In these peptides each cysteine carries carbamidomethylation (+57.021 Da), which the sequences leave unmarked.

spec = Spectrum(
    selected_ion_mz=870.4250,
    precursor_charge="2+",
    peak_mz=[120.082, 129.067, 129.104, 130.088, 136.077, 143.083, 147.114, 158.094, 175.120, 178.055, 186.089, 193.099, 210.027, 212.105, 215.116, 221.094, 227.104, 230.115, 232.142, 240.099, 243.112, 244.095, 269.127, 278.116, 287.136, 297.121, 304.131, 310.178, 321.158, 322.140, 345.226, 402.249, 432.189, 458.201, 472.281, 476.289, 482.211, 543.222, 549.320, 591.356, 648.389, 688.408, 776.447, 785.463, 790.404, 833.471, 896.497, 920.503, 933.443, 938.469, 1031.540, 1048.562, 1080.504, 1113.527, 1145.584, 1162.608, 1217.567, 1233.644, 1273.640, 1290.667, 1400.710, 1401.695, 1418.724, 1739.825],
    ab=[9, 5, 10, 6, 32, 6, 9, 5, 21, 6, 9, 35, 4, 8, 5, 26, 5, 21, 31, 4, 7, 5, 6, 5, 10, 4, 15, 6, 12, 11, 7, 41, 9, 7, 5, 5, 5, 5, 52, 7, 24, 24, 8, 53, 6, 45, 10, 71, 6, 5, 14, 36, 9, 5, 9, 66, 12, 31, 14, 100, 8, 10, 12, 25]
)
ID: GYTQGANQSGQVFGLGR
Reliability: secure, 99%
Next best: nothing close
Modifications: none | Formula: C74H114N24O25 | Mass error: -1.9 ppm | Explained intensity: 75% | Cleavages seen: 15 of 16 | Protein's organism: Homo sapiens | Specificity: one end was not made by the enzyme | Order taken from the database: G1-Y2
Explained peaks:
mz,ion
175.12,y1
232.14,y2
345.23,y3
402.25,y4
549.32,y5
648.39,y6
776.45,y7
833.47,y8
920.50,y9
1048.56,y10
1162.61,y11
1233.64,y12
1290.67,y13
1418.72,y14
221.09,b2
322.14,b3
158.09,y1-NH3
215.12,y2-NH3
1031.54,y10-NH3
1145.58,y11-NH3
1273.64,y13-NH3
1400.71,y14-H2O
1401.70,y14-NH3
304.13,b3-H2O
432.19,b4-H2O
193.10,a2
129.07,GA internal
186.09,QG internal
212.11,TQ-H2O internal
230.12,TQ internal
243.11,NQ internal
269.13,TQG-H2O internal
287.14,TQG internal
120.08,immonium F
136.08,immonium Y

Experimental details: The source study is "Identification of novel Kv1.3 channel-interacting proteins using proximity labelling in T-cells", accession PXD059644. In terms of species, the sample is from Homo sapiens. Proximity-labelling proteomics to find proteins interacting with the Kv1.3 potassium channel in Jurkat T cells. TurboID was fused to the N or C terminus of Kv1.3, or to a C-terminal fusion lacking the PDZ-binding motif, and stably expressed. Biotinylated proteins (streptavidin pull-down) and whole-cell proteomes were compared with untransduced control cells (n=3 per group). Sample details: strain: Jurkat clone E6-1; material: cells; medium: RPMI-1640 with 10% FBS. The proteins were cleaved with trypsin. Source instrument: Q Exactive. Note that fragments of known charge are reported as if singly charged.